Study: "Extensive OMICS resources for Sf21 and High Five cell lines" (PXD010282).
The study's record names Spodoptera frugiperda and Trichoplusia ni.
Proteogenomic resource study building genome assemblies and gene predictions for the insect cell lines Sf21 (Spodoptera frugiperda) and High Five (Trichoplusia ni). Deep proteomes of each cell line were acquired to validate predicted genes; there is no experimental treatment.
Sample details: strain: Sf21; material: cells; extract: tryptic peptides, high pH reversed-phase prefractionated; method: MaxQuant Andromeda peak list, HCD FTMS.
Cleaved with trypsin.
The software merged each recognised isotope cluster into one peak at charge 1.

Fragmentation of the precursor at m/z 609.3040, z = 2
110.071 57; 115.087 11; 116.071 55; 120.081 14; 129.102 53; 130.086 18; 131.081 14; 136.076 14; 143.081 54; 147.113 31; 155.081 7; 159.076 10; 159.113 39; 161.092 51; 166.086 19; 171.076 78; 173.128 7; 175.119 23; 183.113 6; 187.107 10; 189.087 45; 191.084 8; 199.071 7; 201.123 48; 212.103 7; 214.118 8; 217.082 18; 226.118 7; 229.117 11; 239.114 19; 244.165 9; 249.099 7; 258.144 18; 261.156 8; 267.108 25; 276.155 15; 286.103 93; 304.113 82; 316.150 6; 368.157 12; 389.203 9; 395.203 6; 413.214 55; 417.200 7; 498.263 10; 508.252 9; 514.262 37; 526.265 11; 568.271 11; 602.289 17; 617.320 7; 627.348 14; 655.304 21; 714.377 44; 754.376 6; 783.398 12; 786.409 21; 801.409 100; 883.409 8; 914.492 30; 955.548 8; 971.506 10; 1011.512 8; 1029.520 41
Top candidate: STDLSSLTHEK
How sure: 0.99
Mods: none
Elemental formula: C50H84N14O21
Theoretical neutral mass: 1216.5935 Da
Bonds covered: 9 of 10
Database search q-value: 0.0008
Stretches of unproven order: S1-T2
Assigned peaks:
  801.409 y7
  286.103 b3-H2O
  304.113 b3
  171.076 b2-H2O
  110.071 immonium H
  413.214 y3
  129.102 y1-H2O
  161.092 a2
  201.123 int LS
  189.087 b2
  714.377 y6
  1029.520 y9
  514.262 y4
  147.113 y1
  914.492 y8
  267.108 int HE
  239.114 int TH
  130.086 y1-NH3
  217.082 int TD
  258.144 y2-H2O
  276.155 y2
  627.348 y5
  368.157 int THE
  783.398 y7-H2O
  229.117 int DL
  389.203 a4
  1011.512 y9-H2O
  173.128 int LS-CO
  249.099 int HE-H2O
  199.071 int TD-H2O
  417.200 b4
  183.113 int LS-H2O
  395.203 y3-H2O
  316.150 int DLS